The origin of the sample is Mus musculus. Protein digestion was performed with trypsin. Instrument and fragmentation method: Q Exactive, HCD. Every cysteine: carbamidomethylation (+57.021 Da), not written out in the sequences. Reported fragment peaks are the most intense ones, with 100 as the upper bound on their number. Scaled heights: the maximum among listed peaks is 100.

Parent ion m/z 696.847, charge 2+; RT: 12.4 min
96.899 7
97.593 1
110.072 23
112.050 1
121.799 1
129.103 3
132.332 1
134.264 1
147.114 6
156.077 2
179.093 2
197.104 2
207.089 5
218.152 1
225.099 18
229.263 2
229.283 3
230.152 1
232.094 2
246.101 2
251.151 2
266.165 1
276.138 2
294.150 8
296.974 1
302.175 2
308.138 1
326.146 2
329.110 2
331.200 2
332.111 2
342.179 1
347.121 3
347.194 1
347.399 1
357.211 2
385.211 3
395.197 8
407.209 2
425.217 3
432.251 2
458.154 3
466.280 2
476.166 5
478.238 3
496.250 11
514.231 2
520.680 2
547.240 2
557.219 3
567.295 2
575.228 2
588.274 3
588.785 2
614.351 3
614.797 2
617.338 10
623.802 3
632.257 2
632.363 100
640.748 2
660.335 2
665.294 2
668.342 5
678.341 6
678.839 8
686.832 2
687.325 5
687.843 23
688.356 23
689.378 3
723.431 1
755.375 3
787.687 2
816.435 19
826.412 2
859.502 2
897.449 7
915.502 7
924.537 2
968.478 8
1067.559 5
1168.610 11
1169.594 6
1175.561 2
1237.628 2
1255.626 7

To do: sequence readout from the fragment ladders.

With m/z 696.847 and charge 2+, the precursor has a neutral mass of 1391.679 Da.

Start at 19.018 (water plus a proton) and follow the y series from the C-terminus:
y1 147.114: +128.096 = K
y2 218.152: +71.038 = A
y3 347.194: +129.042 = E
y ion 668.342: +321.148 = residues not identified by this step
y ion 755.375: +87.033 = S
y ion 826.412: +71.037 = A
y ion 897.449: +71.037 = A
y ion 968.478: +71.029 = A
y ion 1067.559: +99.081 = V
y ion 1168.610: +101.051 = T
y ion 1255.626: +87.016 = S
Remainder from the last y ion to MH+: 137.06 = H

b series, read from the N-terminus, beginning at a proton (1.007):
b2 225.099: +224.092 = perhaps H + S (order unknown)
b3 326.146: +101.047 = T
b4 425.217: +99.071 = V
b5 496.250: +71.033 = A
b6 567.295: +71.045 = A
b ion 1175.561: +608.266 = residues not identified by this step
Step from the last b ion to MH+ less water: 199.12 = perhaps A + K, or A + Q (order unknown)

Together the steps give HSTVAAAS<321.148>EAK, with each open stretch written as its mass.

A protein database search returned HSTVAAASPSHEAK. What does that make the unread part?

321.148 = PSH (calculated 321.144)
Its calculated mass is 1391.679 Da, and the precursor gives 1391.679.

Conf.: very strong
Matched peaks: 110.07 is imm. H, 129.10 is y1-H2O, 147.11 is y1, 197.10 is a2, 207.09 is b2-H2O, 218.15 is y2, 225.10 is b2, 308.14 is b3-H2O, 326.15 is b3, 347.19 is y3, 407.21 is b4-H2O, 425.22 is b4, 478.24 is b5-H2O, 496.25 is b5, 567.30 is b6, 588.27 is b12++, 614.80 is b13-H2O++, 623.80 is b13++, 668.34 is y6, 687.84 is precursor-H2O++, 755.38 is y7, 826.41 is y8, 897.45 is y9, 968.48 is y10, 1067.56 is y11, 1168.61 is y12, 1175.56 is b12, 1237.63 is y13-H2O, 1255.63 is y13